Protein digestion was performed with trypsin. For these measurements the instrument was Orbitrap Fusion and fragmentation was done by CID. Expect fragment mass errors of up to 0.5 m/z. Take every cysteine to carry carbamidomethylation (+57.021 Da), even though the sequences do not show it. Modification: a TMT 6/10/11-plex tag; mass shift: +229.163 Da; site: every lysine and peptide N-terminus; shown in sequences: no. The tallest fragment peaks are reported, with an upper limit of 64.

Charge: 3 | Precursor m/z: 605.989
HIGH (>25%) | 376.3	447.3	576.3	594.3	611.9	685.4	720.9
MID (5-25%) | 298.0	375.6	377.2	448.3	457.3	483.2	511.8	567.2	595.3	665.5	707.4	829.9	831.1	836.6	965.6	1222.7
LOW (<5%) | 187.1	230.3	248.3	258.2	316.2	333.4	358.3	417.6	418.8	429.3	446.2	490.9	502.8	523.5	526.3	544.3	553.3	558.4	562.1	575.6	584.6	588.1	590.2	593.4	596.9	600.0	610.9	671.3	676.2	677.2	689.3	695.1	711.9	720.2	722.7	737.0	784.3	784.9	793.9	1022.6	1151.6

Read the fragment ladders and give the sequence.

Precursor m/z 605.989, charge 3+, neutral mass 1814.945 Da.

With water plus a proton (19.018) as the starting point, the y ladder from the C-terminus reads:
y1 376.3: +357.3 = K(+229.16)
y2 447.3: +71.0 = A
y3 594.3: +147.0 = F
y4 665.5: +71.2 = A
MH+ minus the last y ion: 1150.5 = an unread stretch

b series, read from the N-terminus, beginning at a proton (1.007):
b2 457.3: +456.3 = perhaps A + R, or L/I + N, or Q + V, after taking off the terminal +229.16 (order unknown)
b3 544.3: +87.0 = S
b4 707.4: +163.1 = Y
b5 836.6: +129.2 = E
b6 965.6: +129.0 = E
b7 1022.6: +57.0 = G
b8 1151.6: +129.0 = E
b9 1222.7: +71.1 = A
From the end of the b ladder to the whole peptide (MH+, less water): 575.2 = an unread stretch

Putting the steps together: [456.3 Da]SYEEGEAFAK. This is not a full sequence.

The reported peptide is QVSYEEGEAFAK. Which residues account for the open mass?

456.3 = [TMT6plex]-QV (calculated 456.290)
The whole peptide comes to 1814.946 Da, against 1814.945 measured.

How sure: confident
Explained peaks: y1 = 376.3, y2 = 447.3, y3 = 594.3, y4 = 665.5, y7^2 = 490.9, b2 = 457.3, b3 = 544.3, b4 = 707.4, b5 = 836.6, b6 = 965.6, b6^2 = 483.2, b7 = 1022.6, b7^2 = 511.8, b8 = 1151.6, b9 = 1222.7, b9^2 = 611.9, b10^2 = 685.4, b11^2 = 720.9, b4-18 = 689.3, b11-18^2 = 711.9, b8^2 or y3-18 = 576.3, y1 isotope = 377.2, y2 isotope = 448.3, y3 isotope = 595.3